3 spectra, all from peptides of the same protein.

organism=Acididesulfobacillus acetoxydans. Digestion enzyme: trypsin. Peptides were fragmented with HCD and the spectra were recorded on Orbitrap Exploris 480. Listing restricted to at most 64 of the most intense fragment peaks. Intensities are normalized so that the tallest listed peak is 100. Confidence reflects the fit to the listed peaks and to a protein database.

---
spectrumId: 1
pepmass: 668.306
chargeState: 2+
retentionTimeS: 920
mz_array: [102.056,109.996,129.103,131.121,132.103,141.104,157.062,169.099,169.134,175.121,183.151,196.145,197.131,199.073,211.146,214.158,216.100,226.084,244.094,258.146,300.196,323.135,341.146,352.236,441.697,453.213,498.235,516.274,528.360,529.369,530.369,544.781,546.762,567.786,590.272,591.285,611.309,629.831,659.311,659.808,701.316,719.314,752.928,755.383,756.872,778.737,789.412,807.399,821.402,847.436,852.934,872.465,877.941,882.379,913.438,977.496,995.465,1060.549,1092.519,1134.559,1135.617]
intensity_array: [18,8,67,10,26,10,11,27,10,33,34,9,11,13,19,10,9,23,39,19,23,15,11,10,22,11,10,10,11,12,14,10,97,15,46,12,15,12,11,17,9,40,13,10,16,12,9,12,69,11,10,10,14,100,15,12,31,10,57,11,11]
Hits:
1. ENPLYEHYDR	almost certain
Peaks accounted for:
a_1	102.056
y_1	175.121
int. PL-28	183.151
int. PL	211.146
a_2	216.100
b_2-18	226.084
b_2	244.094
b_3-18	323.135
b_3	341.146
y_6(2+)	441.697
y_3	453.213
y_7(2+)	498.235
y_8(2+)	546.762
y_4	590.272
y_5	719.314
y_6	882.379
y_7	995.465
y_8	1092.519

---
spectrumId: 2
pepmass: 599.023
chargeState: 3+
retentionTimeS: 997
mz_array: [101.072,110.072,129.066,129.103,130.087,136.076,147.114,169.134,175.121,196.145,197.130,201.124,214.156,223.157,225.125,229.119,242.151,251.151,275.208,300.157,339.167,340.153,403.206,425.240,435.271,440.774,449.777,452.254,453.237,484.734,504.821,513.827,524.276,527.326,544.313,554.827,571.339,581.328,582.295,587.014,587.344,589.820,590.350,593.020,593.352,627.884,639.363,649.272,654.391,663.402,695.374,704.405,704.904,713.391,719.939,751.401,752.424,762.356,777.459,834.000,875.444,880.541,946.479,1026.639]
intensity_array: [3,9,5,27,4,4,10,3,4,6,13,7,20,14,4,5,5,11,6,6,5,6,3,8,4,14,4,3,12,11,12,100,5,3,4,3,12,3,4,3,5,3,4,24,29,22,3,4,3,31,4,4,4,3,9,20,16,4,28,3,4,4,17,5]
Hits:
1. QIDLAIDPGRAEKIKK	almost certain
Peaks accounted for:
a_1	101.072
y_1-18	129.103
y_1-17	130.087
y_1	147.114
int. ID-28	201.124
a_2	214.156
b_2-17	225.125
int. ID	229.119
b_2	242.151
y_2	275.208
int. DLA	300.157
b_3-18	339.167
b_3-17	340.153
b_4-18	452.254
b_4-17	453.237
y_9-18(2+)	504.821
y_9(2+)	513.827
b_5-17	524.276
y_10(2+)	571.339
p-18(3+)	593.020
p-17(3+)	593.352
y_11(2+)	627.884
int. PGRAEK	639.363
b_6	654.391
y_12(2+)	663.402
b_13-18(2+)	695.374
y_13(2+)	719.939
b_7-18	751.401
b_14-17(2+)	752.424
y_14(2+)	777.459
y_15(2+)	834.000
y_9	1026.639
Likely co-fragmented peptide: HIAIIMDGNGR [z=2] - y_1 175.121, b_2 251.151, y_4 403.206, b_4 435.271, y_6 649.272, y_7 762.356, y_8 875.444, y_9 946.479

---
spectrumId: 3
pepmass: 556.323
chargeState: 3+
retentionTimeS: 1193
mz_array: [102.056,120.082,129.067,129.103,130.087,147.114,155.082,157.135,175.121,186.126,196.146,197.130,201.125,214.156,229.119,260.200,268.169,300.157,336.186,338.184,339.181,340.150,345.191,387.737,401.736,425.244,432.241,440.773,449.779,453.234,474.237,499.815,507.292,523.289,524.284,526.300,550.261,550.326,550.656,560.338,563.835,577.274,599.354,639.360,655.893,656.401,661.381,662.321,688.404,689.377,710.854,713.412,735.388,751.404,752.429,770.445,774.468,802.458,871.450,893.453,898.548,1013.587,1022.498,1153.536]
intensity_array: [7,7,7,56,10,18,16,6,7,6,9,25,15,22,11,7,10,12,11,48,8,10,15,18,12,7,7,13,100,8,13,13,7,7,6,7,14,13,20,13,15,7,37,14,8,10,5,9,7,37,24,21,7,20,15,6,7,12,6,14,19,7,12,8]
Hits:
1. QIDLAIDPGRAEKIK	almost certain
Peaks accounted for:
Imm-E	102.056
y_1-18	129.103
y_1-17	130.087
y_1	147.114
a_2	214.156
y_2	260.200
int. DLA	300.157
b_3-17	340.150
y_8-18(2+)	440.773
y_8(2+)	449.779
b_4-17	453.234
y_9(2+)	507.292
b_5-18	523.289
p-18(3+)	550.326
p-17(3+)	550.656
y_10(2+)	563.835
y_11(2+)	599.354
int. PGRAEK	639.360
y_12(2+)	655.893
y_12(2+) M+1	656.401
y_13(2+)	713.412
b_7-18	751.404
y_8	898.548
y_9	1013.587
Likely co-fragmented peptide: RQFKEIPGIMEGTGKPDYR [z=4] - y_1 175.121, y_2 338.184, b_3 432.241, y_4 550.261, b_5 689.377, b_6 802.458, y_8 893.453, y_9 1022.498, y_10 1153.536

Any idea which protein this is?
Phosphomethylpyrimidine synthase (DEACI_0774, A0A8S0WLQ3).

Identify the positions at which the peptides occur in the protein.
ENPLYEHYDR (201-210), QIDLAIDPGRAEKIK (384-398), QIDLAIDPGRAEKIKK (384-399).

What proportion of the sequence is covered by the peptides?
covered=26; length=432 residues; coverage=6%